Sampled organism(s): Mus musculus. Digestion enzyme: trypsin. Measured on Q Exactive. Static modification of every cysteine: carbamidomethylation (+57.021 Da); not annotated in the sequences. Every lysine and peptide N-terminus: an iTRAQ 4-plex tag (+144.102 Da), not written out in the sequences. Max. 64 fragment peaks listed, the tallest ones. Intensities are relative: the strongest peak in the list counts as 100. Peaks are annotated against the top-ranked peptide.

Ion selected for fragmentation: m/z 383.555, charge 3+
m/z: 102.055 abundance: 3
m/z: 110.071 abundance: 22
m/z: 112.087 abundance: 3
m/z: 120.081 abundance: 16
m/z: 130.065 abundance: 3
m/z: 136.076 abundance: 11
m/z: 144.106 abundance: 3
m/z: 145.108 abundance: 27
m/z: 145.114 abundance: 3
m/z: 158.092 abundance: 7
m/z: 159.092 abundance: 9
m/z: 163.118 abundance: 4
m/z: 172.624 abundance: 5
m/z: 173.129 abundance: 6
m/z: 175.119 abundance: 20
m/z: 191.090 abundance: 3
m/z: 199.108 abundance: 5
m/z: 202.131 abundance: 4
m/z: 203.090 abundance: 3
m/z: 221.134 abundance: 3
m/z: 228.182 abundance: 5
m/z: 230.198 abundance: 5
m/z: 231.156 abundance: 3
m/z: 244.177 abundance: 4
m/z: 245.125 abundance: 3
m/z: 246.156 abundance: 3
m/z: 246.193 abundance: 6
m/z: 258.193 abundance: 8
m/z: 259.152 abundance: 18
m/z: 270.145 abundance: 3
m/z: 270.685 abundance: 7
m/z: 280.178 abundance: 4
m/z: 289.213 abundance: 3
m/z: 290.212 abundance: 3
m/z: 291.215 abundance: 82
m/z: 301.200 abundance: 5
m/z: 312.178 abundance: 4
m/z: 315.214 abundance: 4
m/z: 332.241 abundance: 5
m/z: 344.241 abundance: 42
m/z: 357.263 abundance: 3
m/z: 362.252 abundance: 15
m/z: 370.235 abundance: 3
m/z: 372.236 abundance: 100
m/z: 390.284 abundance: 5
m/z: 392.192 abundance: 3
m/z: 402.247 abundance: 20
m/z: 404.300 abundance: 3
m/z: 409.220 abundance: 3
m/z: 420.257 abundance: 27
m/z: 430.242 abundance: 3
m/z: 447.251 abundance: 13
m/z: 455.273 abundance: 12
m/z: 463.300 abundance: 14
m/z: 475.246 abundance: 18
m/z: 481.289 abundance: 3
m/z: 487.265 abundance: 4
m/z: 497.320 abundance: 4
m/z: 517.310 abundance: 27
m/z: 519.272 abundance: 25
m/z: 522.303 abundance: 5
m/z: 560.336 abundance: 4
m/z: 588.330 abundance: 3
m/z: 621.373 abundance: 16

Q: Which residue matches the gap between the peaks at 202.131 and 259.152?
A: The step is 57.021; glycine (G) has residue mass 57.021 and matches it.

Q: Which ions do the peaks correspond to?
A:
y1 291.215
y2 420.257
y3 517.310
b1 202.131
b2 259.152
b3 372.236
b4 519.272
y2-H2O 402.247
b4-CH4SO 455.273
a2 231.156
a3 344.241
E immonium 102.055
tag ion 145.108

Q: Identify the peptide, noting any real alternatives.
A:
1. GGIM[Oxidation]LPEK: high

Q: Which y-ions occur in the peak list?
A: y1, y2 and y3.

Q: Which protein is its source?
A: 10 kDa heat shock protein, mitochondrial (Hspe1, Q64433), residues 29 to 36 (shared; other genes: 1).